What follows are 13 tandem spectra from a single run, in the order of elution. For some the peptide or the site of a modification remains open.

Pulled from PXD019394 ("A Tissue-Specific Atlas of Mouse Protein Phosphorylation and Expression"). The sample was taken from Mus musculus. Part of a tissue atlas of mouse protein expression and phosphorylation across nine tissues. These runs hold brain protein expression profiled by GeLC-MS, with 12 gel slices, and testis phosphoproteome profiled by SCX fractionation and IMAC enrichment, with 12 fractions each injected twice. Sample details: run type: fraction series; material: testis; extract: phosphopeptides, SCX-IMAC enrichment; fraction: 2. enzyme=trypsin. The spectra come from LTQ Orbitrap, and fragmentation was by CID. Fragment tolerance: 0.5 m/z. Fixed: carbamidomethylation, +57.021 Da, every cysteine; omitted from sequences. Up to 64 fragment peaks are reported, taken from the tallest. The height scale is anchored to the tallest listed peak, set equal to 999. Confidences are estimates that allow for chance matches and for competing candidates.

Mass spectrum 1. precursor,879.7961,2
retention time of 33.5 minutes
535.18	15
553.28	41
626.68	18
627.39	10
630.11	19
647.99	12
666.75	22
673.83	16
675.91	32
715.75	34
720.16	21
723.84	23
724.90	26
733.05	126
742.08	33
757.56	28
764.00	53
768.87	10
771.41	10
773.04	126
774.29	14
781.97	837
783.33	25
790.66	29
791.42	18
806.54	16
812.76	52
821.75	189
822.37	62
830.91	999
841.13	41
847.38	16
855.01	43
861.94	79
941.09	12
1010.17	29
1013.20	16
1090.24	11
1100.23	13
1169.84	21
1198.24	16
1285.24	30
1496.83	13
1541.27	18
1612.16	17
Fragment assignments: 553.28 y5; 720.16 y6; 724.90 y12 2+; 1013.20 y9-H3PO4; 1100.23 y10-H3PO4; 675.91 y12-H3PO4 2+; 715.75 y12-H2O 2+; 774.29 b7-H3PO4; 941.09 b8-H3PO4; 830.91 prec-H3PO4 2+
Likeliest peptide: FYYSSGS[+79.9663]S[+79.9663]S[+79.9663]PTHAK (prob. 0.55) / FYYSS[+79.9663]GSS[+79.9663]S[+79.9663]PTHAK (prob. 0.25) / FYYSS[+79.9663]GS[+79.9663]SS[+79.9663]PTHAK (prob. 0.05)
Same sequence; the site is what is uncertain.
Organism: Mus musculus

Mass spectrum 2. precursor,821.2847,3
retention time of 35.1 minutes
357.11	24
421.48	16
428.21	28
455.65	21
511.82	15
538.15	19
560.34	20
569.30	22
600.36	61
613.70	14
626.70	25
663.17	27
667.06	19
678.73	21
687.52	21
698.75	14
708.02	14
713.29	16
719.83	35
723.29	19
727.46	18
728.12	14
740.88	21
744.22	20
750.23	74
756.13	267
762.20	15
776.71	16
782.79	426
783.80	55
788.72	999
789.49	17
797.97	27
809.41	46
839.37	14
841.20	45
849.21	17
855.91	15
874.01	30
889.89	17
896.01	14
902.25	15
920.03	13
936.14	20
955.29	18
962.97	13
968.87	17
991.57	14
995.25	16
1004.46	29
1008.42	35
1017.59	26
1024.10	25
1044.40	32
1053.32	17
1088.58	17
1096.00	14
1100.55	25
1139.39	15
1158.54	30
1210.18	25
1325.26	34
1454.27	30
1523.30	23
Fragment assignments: 357.11 y3; 428.21 y4; 744.22 y8; 1008.42 y10; 569.30 y11 2+; 626.70 y12 2+; 719.83 y14 2+; 1024.10 b8; 1210.18 b10; 1325.26 b11; 663.17 b11 2+; 1454.27 b12; 1017.59 b18 2+; 1158.54 b21 2+; 455.65 y10-H3PO4 2+; 667.06 b6-H3PO4; 797.97 b7-H3PO4; 678.73 b12-H3PO4 2+; 1523.30 b13-H3PO4; 1004.46 b19-H3PO4 2+; 788.72 prec-H3PO4 3+
Likeliest peptide: S[+79.9663]GS[+79.9663]EDEMKDADES[+79.9663]PGSGDAPLK (prob. 0.90)
Mass error: +0.2 ppm | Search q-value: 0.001 | Organism: Mus musculus | Order not shown by the fragments: S1-K8, D9-A10, S13-P14, G15-D18, P20-L21

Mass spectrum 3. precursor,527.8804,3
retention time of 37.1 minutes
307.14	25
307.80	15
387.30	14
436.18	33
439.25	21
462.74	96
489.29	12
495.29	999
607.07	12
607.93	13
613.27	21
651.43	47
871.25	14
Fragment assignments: 613.27 y5; 307.14 y5 2+; 439.25 y7 2+; 651.43 y10 2+; 871.25 b7-H3PO4; 436.18 b7-H3PO4 2+; 495.29 prec-H3PO4 3+
Likeliest peptide: S[+79.9663]LSRT[+79.9663]PS[+79.9663]PPPFR (prob. 0.60) / S[+79.9663]LS[+79.9663]RTPS[+79.9663]PPPFR (prob. 0.15) / SLS[+79.9663]RT[+79.9663]PS[+79.9663]PPPFR (prob. 0.10)
Same sequence; the site is what is uncertain.
Organism: Mus musculus

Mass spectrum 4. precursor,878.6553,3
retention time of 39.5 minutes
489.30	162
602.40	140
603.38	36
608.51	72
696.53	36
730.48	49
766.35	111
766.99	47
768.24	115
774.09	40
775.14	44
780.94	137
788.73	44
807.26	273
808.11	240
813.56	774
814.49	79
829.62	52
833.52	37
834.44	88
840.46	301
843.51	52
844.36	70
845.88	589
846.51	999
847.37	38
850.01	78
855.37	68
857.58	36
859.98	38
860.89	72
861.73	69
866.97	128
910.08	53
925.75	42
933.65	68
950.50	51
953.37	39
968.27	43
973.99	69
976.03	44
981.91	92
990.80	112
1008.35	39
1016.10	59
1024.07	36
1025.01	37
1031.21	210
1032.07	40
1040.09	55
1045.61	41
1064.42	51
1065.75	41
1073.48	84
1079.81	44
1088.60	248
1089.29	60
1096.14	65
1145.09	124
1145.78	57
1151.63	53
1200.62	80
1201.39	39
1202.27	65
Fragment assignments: 489.30 y4; 602.40 y5; 730.48 y6; 843.51 y7; 608.51 y10 2+; 807.26 y13 2+; 973.99 y15 2+; 1031.21 y16 2+; 1145.09 y18 2+; 855.37 b7; 1073.48 b17 2+; 981.91 y16-H3PO4 2+; 1200.62 y19-H2O 2+; 1088.60 y17 2+ or b18-H3PO4 2+; 845.88 prec-H3PO4 3+; 603.38 y5 iso1
Likeliest peptide: SEELDNS[+79.9663]S[+79.9663]S[+79.9663]DDEDKLQIQEGR (prob. 0.50) / S[+79.9663]EELDNS[+79.9663]S[+79.9663]SDDEDKLQIQEGR (prob. 0.15) / S[+79.9663]EELDNSS[+79.9663]S[+79.9663]DDEDKLQIQEGR (prob. 0.10) / S[+79.9663]EELDNS[+79.9663]SS[+79.9663]DDEDKLQIQEGR (prob. 0.10)
Same sequence; the site is what is uncertain.
Organism: Mus musculus

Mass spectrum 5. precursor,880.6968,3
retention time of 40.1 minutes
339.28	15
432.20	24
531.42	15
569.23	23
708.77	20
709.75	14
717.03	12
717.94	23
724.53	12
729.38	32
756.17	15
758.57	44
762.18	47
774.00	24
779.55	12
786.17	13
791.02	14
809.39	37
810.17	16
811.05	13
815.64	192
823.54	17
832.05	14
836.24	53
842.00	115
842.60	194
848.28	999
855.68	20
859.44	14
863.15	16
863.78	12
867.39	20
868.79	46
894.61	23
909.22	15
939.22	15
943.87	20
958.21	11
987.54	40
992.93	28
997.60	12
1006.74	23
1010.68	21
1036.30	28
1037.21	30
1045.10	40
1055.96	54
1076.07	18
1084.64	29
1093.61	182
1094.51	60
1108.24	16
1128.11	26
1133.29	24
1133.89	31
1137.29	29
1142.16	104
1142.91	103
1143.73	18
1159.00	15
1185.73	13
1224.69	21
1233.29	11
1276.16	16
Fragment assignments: 432.20 y4; 868.79 y16 2+; 1036.30 y19 2+; 1142.16 y21 2+; 762.18 y21 3+; 569.23 b6; 774.00 y14-H2O 2+; 987.54 y19-H3PO4 2+; 1045.10 y20-H3PO4 2+; 1093.61 y21-H3PO4 2+; 1137.29 y22-H3PO4 2+; 842.00 y24-H2O 3+; 717.94 b15-H3PO4 2+; 894.61 b18-H3PO4 2+; 1006.74 b20-H3PO4 2+; 1055.96 b21-H3PO4 2+; 1084.64 b22-H3PO4 2+; 1128.11 b23-H3PO4 2+; 848.28 prec-H3PO4 3+
Likeliest peptide: VGLSPDS[+79.9663]PAGDRNSVGS[+79.9663]EGS[+79.9663]VGSIR (prob. 0.50) / VGLSPDSPAGDRNS[+79.9663]VGS[+79.9663]EGS[+79.9663]VGSIR (prob. 0.25) / VGLSPDS[+79.9663]PAGDRNS[+79.9663]VGSEGS[+79.9663]VGSIR (prob. 0.10) / VGLSPDS[+79.9663]PAGDRNS[+79.9663]VGS[+79.9663]EGSVGSIR (prob. 0.05)
Same sequence; the site is what is uncertain.
Organism: Mus musculus

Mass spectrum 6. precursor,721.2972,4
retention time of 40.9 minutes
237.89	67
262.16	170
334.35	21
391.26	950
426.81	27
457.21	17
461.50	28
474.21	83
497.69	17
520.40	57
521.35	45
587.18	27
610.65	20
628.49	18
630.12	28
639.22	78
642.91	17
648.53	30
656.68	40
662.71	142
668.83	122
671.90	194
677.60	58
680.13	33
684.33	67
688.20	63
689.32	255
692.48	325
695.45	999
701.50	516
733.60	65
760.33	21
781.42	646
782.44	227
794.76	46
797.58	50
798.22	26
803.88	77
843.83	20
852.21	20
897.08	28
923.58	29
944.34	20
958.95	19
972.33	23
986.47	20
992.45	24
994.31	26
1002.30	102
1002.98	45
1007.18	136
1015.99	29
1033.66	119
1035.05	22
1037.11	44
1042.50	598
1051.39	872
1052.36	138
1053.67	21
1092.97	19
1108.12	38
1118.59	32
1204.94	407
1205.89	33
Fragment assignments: 262.16 y2; 474.21 y4; 587.18 y5; 684.33 y6; 781.42 y7; 391.26 y7 2+; 426.81 y8 2+; 1053.67 y10; 972.33 b17 2+; 1015.99 b18 2+; 1051.39 b19 2+; 701.50 b19 3+; 1204.94 b22 2+; 923.58 b17-H3PO4 2+; 1002.30 b19-H3PO4 2+; 1042.50 b19-H2O 2+; 668.83 b19-H3PO4 3+; 671.90 b18-H2O 3+ or b18-NH3 3+; 695.45 y13 2+ or b19-H2O 3+; 782.44 y7 iso1
Likeliest peptide: SRSRS[+79.9663]PT[+79.9663]PPS[+79.9663]AAGLGS[+79.9663]NSAPPIPDSR (prob. 0.20) / SRS[+79.9663]RS[+79.9663]PT[+79.9663]PPSAAGLGS[+79.9663]NSAPPIPDSR (prob. 0.10) / S[+79.9663]RSRS[+79.9663]PT[+79.9663]PPSAAGLGS[+79.9663]NSAPPIPDSR (prob. 0.10) / S[+79.9663]RS[+79.9663]RS[+79.9663]PT[+79.9663]PPSAAGLGSNSAPPIPDSR (prob. 0.10)
Same sequence; the site is what is uncertain.

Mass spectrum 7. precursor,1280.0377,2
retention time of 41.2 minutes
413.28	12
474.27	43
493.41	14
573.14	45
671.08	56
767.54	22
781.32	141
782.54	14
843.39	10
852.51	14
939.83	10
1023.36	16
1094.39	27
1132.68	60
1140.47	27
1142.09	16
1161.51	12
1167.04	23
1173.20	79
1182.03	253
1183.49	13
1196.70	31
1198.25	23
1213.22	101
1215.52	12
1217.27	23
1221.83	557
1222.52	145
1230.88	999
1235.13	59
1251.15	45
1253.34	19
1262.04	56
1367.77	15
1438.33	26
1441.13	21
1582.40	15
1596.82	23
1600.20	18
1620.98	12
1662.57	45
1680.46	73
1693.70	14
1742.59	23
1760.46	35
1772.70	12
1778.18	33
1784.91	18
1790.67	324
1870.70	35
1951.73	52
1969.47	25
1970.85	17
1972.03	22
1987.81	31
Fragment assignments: 474.27 y4; 781.32 y7; 1140.47 y11; 1596.82 y17; 1790.67 y19; 1196.70 y23 2+; 1970.85 y21-H3PO4; 671.08 b5-H3PO4; 1023.36 b9-H3PO4; 1094.39 b10-H3PO4; 1680.46 b17-H3PO4; 1760.46 b17-H2O; 1987.81 b20-H3PO4; 1230.88 prec-H3PO4 2+
Likeliest peptide: S[+79.9663]RS[+79.9663]PT[+79.9663]PPSAAGLGSNSAPPIPDSR (prob. 0.95)
Mass error: +0.1 ppm | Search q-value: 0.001 | Organism: Mus musculus | Order not shown by the fragments: R2-T5, S8-G13, S14-A17, P18-I20, P21-R24

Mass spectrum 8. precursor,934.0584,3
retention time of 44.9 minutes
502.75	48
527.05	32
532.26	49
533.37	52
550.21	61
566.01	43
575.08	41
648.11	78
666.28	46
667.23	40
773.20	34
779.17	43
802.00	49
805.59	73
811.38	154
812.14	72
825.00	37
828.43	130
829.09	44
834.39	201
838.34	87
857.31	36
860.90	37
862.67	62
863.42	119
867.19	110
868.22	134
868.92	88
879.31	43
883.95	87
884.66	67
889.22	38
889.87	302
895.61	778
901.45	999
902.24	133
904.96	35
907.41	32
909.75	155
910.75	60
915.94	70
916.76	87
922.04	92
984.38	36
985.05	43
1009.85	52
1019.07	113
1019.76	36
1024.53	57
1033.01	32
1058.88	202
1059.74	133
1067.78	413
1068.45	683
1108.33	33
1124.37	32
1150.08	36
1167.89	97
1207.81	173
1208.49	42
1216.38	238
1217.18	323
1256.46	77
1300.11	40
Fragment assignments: 907.41 y8; 825.00 y15 2+; 868.22 y16 2+; 1024.53 y19 2+; 1068.45 y20 2+; 1216.38 y23 2+; 811.38 y23 3+; 1300.11 y24 2+; 867.19 y24 3+; 666.28 b6; 566.01 y11-H3PO4 2+; 1019.07 y20-H3PO4 2+; 1207.81 y23-H2O 2+; 889.87 b17-H2O 2+; 1167.89 y22 2+ or y23-H3PO4 2+; 901.45 prec-H3PO4 3+
Likeliest peptide: NSS[+79.9663]PSISPNTSFASDGS[+79.9663]PS[+79.9663]PLGGIKR (prob. 0.35) / NSS[+79.9663]PSIS[+79.9663]PNTSFASDGSPS[+79.9663]PLGGIKR (prob. 0.15) / NSS[+79.9663]PSISPNTSFAS[+79.9663]DGSPS[+79.9663]PLGGIKR (prob. 0.10) / NS[+79.9663]SPSISPNTSFASDGS[+79.9663]PS[+79.9663]PLGGIKR (prob. 0.05)
Same sequence; the site is what is uncertain.

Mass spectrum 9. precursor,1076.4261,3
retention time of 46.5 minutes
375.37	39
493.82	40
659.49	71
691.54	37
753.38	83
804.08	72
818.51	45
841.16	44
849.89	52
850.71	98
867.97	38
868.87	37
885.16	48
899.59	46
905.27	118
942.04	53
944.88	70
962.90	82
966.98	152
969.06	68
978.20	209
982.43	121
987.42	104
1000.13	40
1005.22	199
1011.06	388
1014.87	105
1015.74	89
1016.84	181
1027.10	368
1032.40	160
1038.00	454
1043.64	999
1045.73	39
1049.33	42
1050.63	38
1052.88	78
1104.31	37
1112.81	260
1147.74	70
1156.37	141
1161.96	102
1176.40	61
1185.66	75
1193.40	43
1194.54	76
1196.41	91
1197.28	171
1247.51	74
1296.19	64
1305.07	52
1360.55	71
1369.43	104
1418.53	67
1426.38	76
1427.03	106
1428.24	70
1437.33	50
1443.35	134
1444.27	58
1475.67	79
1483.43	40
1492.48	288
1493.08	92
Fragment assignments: 375.37 y3; 818.51 y7; 905.27 y8; 1052.88 y17 2+; 1194.54 b10; 1475.67 b12; 1161.96 b18 2+; 1427.03 b23 2+; 1050.63 y9-H2O; 885.16 y15-H3PO4 2+; 753.38 b13-H3PO4 2+; 966.98 b16-H3PO4 2+; 1112.81 b18-H3PO4 2+; 1156.37 b19-H3PO4 2+; 1196.41 b19-H2O 2+; 1360.55 b22-H2O 2+; 1197.28 y10 or b19-NH3 2+; 1492.48 b24 2+ or b25-H3PO4 2+; 1043.64 prec-H3PO4 3+
Likeliest peptide: LEETEVRS[+79.9663]VAS[+79.9663]NQS[+79.9663]EMEYSSLQDMPK (prob. 0.45) / LEET[+79.9663]EVRSVAS[+79.9663]NQS[+79.9663]EMEYSSLQDMPK (prob. 0.30) / LEET[+79.9663]EVRS[+79.9663]VASNQS[+79.9663]EMEYSSLQDMPK (prob. 0.10)
Same sequence; the site is what is uncertain.
Organism: Mus musculus

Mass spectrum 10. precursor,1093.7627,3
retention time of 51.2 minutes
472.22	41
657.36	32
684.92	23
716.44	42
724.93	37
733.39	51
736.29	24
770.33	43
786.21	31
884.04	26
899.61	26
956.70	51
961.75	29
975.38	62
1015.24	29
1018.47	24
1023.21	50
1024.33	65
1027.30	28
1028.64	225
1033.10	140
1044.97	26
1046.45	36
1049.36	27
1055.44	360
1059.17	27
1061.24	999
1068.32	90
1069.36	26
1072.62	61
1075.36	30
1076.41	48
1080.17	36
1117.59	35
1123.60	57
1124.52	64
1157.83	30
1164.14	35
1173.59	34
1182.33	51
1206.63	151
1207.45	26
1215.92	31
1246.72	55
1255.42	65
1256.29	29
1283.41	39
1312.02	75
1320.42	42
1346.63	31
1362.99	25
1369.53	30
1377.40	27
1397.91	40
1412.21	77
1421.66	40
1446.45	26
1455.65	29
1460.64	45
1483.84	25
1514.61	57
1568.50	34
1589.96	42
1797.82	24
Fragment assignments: 472.22 y4; 716.44 y6; 1024.33 y16 2+; 1255.42 y20 2+; 1312.02 y21 2+; 1369.53 y22 2+; 1483.84 y24 2+; 657.36 b6; 770.33 b7; 1046.45 b9; 1514.61 b13; 733.39 y12-H3PO4 2+; 975.38 y16-H3PO4 2+; 1033.10 y17-H3PO4 2+; 1068.32 y18-H3PO4 2+; 1206.63 y20-H3PO4 2+; 1028.64 b9-H2O; 1412.21 b24-H3PO4 2+; 1455.65 b25-H3PO4 2+; 1061.24 prec-H3PO4 3+
Likeliest peptide: LSLNNDIFEADS[+79.9663]DSDQQS[+79.9663]DT[+79.9663]KEDISPR (prob. 0.35) / LSLNNDIFEADS[+79.9663]DS[+79.9663]DQQS[+79.9663]DTKEDISPR (prob. 0.20) / LSLNNDIFEADS[+79.9663]DS[+79.9663]DQQSDT[+79.9663]KEDISPR (prob. 0.10) / LSLNNDIFEADSDS[+79.9663]DQQS[+79.9663]DT[+79.9663]KEDISPR (prob. 0.10)
Same sequence; the site is what is uncertain.

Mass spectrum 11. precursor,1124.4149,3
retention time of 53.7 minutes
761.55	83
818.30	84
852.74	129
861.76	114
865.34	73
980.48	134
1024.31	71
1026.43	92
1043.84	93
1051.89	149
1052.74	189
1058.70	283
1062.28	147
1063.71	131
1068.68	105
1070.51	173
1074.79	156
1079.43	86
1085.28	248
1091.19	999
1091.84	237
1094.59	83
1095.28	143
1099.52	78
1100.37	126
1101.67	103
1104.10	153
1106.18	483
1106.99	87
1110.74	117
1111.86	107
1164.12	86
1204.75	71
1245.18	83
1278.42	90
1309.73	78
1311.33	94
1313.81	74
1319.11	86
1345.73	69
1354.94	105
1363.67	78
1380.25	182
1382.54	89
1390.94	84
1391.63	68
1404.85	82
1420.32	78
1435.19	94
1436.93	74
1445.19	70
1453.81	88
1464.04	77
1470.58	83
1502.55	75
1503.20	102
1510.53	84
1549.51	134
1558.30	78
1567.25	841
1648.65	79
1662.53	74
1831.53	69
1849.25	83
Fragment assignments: 1390.94 y24 2+; 818.30 b14 2+; 1204.75 b21 2+; 1363.67 b24 2+; 1567.25 b27 2+; 1470.58 y14-H3PO4; 1026.43 b9-NH3; 1024.31 b19-H3PO4 2+; 1380.25 b25-H3PO4 2+; 1453.81 b26-H3PO4 2+; 1558.30 b27-H2O 2+; 1091.19 prec-H3PO4 3+
Likeliest peptide: EGSWEKPNDDSFQNS[+79.9663]GAQSS[+79.9663]PETSMFESM picked at isotope +2 (prob. 0.25) / EGSWEKPNDDS[+79.9663]FQNSGAQSS[+79.9663]PETSMFESM picked at isotope +2 (prob. 0.20) / EGSWEKPNDDSFQNS[+79.9663]GAQS[+79.9663]SPETSMFESM picked at isotope +2 (prob. 0.10) / EGSWEKPNDDS[+79.9663]FQNSGAQS[+79.9663]SPETSMFESM picked at isotope +2 (prob. 0.05)
Same sequence; the site is what is uncertain.

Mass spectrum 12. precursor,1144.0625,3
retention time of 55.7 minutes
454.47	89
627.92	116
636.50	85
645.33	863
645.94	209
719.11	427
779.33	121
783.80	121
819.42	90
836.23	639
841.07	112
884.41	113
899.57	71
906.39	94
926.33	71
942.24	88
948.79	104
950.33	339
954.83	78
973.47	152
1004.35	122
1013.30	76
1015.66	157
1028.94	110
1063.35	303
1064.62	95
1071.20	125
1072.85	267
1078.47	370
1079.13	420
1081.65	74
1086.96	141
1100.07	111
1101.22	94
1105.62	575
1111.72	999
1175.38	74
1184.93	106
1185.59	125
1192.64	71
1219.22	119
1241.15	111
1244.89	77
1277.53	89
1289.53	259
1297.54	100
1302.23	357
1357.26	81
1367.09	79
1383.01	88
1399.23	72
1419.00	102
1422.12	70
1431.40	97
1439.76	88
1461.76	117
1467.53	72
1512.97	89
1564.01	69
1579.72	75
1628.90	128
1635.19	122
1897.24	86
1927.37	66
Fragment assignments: 779.33 y6; 836.23 y7; 950.33 y8; 1063.35 y9; 1289.53 y11; 645.33 y11 2+; 719.11 y12 2+; 783.80 y13 2+; 841.07 y14 2+; 1013.30 y17 2+; 1244.89 y20 2+; 1302.23 y21 2+; 1431.40 y23 2+; 1635.19 b12; 1241.15 b19 2+; 1564.01 b25 2+; 1628.90 b26 2+; 1004.35 y17-H2O 2+; 884.41 b14-H3PO4 2+; 948.79 b15-H3PO4 2+; 1277.53 b21-H3PO4 2+; 1399.23 b23-H3PO4 2+; 1579.72 b26-H3PO4 2+; 1071.20 b8 or b16 2+; 1111.72 prec-H3PO4 3+
Likeliest peptide: WTS[+79.9663]DEEDKS[+79.9663]S[+79.9663]DDDDEFPELNGPFCAER (prob. 0.45) / WT[+79.9663]SDEEDKS[+79.9663]S[+79.9663]DDDDEFPELNGPFCAER (prob. 0.25) / WT[+79.9663]S[+79.9663]DEEDKS[+79.9663]SDDDDEFPELNGPFCAER (prob. 0.10) / WT[+79.9663]S[+79.9663]DEEDKSS[+79.9663]DDDDEFPELNGPFCAER (prob. 0.10)
Same sequence; the site is what is uncertain.
Organism: Mus musculus

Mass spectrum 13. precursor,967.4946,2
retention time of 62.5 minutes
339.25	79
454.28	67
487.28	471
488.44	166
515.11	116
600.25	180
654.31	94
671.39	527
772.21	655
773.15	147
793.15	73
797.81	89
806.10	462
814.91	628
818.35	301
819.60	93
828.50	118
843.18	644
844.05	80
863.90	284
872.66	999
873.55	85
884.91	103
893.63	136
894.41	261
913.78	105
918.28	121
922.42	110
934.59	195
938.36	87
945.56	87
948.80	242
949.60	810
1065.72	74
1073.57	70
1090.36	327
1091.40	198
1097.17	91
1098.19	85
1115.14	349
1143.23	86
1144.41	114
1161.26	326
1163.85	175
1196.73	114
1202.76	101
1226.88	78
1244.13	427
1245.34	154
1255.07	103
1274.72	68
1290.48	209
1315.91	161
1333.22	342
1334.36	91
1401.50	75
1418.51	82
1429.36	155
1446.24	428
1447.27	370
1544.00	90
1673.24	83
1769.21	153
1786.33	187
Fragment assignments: 487.28 y4; 600.25 y5; 671.39 y6; 818.35 y7; 1090.36 y10; 1161.26 y11; 1290.48 y12; 1418.51 y13; 814.91 y15 2+; 872.66 y16 2+; 654.31 y6-NH3; 1073.57 y10-NH3; 1144.41 y11-NH3; 1401.50 y13-NH3; 1429.36 b13-H2O; 488.44 y4 iso1; 1091.40 y10 iso1
Likeliest peptide: [+43.0058]-M[+15.9949]DPLQEANGTFALNLLK (prob. 0.90)
Mass error: +6.8 ppm | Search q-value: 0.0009 | Order not shown by the fragments: P3-L4, N8-T10, N14-K17